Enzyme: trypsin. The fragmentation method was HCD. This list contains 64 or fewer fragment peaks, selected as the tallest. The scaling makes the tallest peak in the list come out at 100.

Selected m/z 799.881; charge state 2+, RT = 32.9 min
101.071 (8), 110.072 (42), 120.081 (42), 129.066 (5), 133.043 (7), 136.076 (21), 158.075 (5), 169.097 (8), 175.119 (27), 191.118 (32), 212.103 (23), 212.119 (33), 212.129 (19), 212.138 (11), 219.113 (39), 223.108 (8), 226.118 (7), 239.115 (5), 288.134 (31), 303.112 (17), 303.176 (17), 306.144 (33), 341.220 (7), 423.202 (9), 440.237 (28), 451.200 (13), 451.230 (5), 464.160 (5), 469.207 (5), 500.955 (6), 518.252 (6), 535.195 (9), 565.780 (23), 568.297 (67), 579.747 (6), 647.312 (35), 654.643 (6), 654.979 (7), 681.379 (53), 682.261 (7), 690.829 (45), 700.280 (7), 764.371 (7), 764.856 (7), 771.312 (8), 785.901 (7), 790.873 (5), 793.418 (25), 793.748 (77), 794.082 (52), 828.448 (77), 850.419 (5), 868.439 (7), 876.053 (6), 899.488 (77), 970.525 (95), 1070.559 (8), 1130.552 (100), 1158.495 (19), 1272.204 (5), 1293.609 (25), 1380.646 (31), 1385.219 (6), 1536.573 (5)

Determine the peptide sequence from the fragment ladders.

From precursor m/z 799.881 and charge 2+, the neutral mass comes to 1597.747 Da.

Starting from water plus a proton (19.018), the y series reads from the C-terminus:
y1 175.119: +156.101 = R
y2 303.176: +128.057 = Q
y3 440.237: +137.061 = H
y4 568.297: +128.060 = Q
y5 681.379: +113.082 = L/I
y6 828.448: +147.069 = F
y7 899.488: +71.040 = A
y8 970.525: +71.037 = A
y9 1130.552: +160.027 = C(+57.02)
y10 1293.609: +163.057 = Y
y11 1380.646: +87.037 = S
From the end of the y ladder to the whole peptide (MH+): 218.11 = possibly A + F

From the N-terminus, the b series, with one proton (1.007) as its origin:
b2 219.113: +218.106 = possibly A + F
b3 306.144: +87.031 = S
b4 469.207: +163.063 = Y
b6 700.280: +231.073 = possibly A + C(+57.02)
b7 771.312: +71.032 = A

Combined: (218.106 Da)SYC[Carbamidomethyl]AAFLQHQR. These steps give only the mass of each gap. Mass does not tell L from I, so L stands for either.

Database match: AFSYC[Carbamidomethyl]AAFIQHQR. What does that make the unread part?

AF accounts for the 218.106 gap (calc. 218.106).
The peptide's calculated mass is 1597.746 Da.

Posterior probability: 0.99
Peak assignments: y1 at 175.119; y2 at 303.176; y3 at 440.237; y4 at 568.297; y5 at 681.379; y6 at 828.448; y7 at 899.488; y8 at 970.525; y9 at 1130.552; y9 2+ at 565.780; y10 at 1293.609; y10 2+ at 647.312; y11 at 1380.646; y11 2+ at 690.829; y12 2+ at 764.371; b2 at 219.113; b3 at 306.144; b4 at 469.207; b6 at 700.280; b7 at 771.312; b3-H2O at 288.134; b4-H2O at 451.200; b6-H2O at 682.261; a2 at 191.118; p-H2O 2+ at 790.873; internal-C[Carbamidomethyl]AA at 303.112; immonium Q at 101.071; immonium H at 110.072; immonium F at 120.081; immonium C(cam) at 133.043; immonium Y at 136.076